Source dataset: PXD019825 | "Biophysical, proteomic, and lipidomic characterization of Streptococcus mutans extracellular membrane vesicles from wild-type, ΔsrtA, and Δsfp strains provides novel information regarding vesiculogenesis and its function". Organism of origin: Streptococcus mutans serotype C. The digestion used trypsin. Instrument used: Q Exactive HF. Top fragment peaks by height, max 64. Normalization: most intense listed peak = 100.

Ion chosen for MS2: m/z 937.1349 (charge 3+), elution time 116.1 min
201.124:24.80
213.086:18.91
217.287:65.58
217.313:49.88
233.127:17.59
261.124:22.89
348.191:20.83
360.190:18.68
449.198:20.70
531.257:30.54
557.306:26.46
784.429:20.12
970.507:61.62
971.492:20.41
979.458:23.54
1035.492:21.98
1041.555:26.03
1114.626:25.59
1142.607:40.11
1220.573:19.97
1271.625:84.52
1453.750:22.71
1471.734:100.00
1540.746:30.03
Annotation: 557.31 (y5), 784.43 (y7), 970.51 (y8), 1041.56 (y9), 1142.61 (y10), 1271.63 (y11), 1471.73 (y13), 531.26 (b5), 979.46 (b9), 1453.75 (y13-H2O), 201.12 (int. SI), 213.09 (int. DP), 233.13 (int. PY-CO), 261.12 (int. PY), 360.19 (int. PYV)
Sequence: LGM(ox)NVLGYDPYVSIETAWNISSHVK
Probability: 90%
Modified residues: oxidation on M3
Calculated mass: 2808.3793 Da
Error: +1.3 ppm
Matched intensity: 66%
Bond coverage: 9 of 24
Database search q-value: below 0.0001
From protein: D-3-phosphoglycerate dehydrogenase (IGS65_000500, A0AAX1K2S6)
Species: Streptococcus mutans
Observed mass: 2808.383 Da
Order taken from the database: L1-V5, L6-D9, P10-V12, S13-I14, N19-I20, S21-K25